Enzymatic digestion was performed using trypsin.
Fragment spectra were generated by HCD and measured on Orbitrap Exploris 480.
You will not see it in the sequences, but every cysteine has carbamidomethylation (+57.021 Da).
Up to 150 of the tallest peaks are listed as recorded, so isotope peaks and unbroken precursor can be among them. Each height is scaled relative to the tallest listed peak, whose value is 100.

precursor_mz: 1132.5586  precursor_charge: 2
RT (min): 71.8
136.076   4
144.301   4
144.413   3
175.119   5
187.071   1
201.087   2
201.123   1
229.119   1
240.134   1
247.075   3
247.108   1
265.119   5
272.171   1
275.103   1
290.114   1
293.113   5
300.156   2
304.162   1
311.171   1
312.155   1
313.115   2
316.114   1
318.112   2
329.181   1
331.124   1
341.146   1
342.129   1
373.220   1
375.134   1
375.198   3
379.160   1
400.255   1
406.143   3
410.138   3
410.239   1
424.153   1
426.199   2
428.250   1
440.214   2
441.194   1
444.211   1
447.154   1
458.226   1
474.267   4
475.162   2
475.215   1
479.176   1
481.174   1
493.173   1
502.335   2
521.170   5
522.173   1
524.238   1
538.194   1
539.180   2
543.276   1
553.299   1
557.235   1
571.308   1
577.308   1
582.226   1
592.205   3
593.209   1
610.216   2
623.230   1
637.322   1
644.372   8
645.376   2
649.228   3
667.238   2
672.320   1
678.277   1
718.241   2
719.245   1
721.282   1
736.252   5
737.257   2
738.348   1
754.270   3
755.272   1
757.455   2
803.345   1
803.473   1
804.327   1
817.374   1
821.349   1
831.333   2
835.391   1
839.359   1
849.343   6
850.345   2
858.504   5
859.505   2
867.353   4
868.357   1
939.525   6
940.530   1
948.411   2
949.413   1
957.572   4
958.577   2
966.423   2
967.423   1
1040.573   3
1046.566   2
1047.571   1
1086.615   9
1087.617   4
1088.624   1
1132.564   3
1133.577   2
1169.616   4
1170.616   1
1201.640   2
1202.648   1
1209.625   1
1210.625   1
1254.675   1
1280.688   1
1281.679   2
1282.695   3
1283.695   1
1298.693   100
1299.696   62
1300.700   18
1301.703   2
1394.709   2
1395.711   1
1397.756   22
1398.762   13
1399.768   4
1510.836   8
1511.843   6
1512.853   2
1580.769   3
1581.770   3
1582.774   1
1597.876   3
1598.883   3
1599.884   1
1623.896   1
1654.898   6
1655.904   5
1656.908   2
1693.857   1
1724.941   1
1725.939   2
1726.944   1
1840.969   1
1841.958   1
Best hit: EYMDAGSLVPDEVTIGIVAER (99%)
PTMs: none
Calculated monoisotopic mass: 2263.1042 Da
Mass error: -0.7 ppm
Neutral mass: 2263.103 Da
Order not fixed by the main ion series: E1-Y2, G16-I17
Peak labels:
175.119 y(1)
304.162 y(2)
375.198 y(3)
474.267 y(4)
644.372 y(6)
757.455 y(7)
858.504 y(8)
957.572 y(9)
1086.615 y(10)
1201.640 y(11)
1298.693 y(12)
1397.756 y(13)
1510.836 y(14)
1597.876 y(15)
1654.898 y(16)
1725.939 y(17)
1840.969 y(18)
293.113 b(2)
424.153 b(3)
539.180 b(4)
610.216 b(5)
667.238 b(6)
754.270 b(7)
867.353 b(8)
966.423 b(9)
1280.688 y(12)-H2O
275.103 b(2)-H2O
406.143 b(3)-H2O
521.170 b(4)-H2O
592.205 b(5)-H2O
649.228 b(6)-H2O
849.343 b(8)-H2O
948.411 b(9)-H2O
265.119 a(2)
582.226 a(5)
839.359 a(8)
1132.564 precursor 2+
187.071 DA internal
201.087 AE internal
201.123 SL internal
229.119 EV internal
247.075 MD internal
300.156 VAE internal
312.155 VPD internal
318.112 MDA internal
329.181 AGSL internal
331.124 DAGS internal
342.129 PDE internal
375.134 MDAG internal
410.138 YMD internal
441.194 VPDE internal
481.174 YMDA internal
136.076 Y immonium
522.173 b(4)-H2O M+1
593.209 b(5)-H2O M+1
645.376 y(6) M+1
755.272 b(7) M+1
850.345 b(8)-H2O M+1
859.505 y(8) M+1
868.357 b(8) M+1
949.413 b(9)-H2O M+1
958.577 y(9) M+1
967.423 b(9) M+1
1087.617 y(10) M+1
1088.624 y(10) M+2
1202.648 y(11) M+1
1299.696 y(12) M+1
1300.700 y(12) M+2
1301.703 y(12) M+3
1398.762 y(13) M+1
1399.768 y(13) M+2
1511.843 y(14) M+1
1512.853 y(14) M+2
1598.883 y(15) M+1
1599.884 y(15) M+2
1655.904 y(16) M+1
1656.908 y(16) M+2
1726.944 y(17) M+1
1841.958 y(18) M+1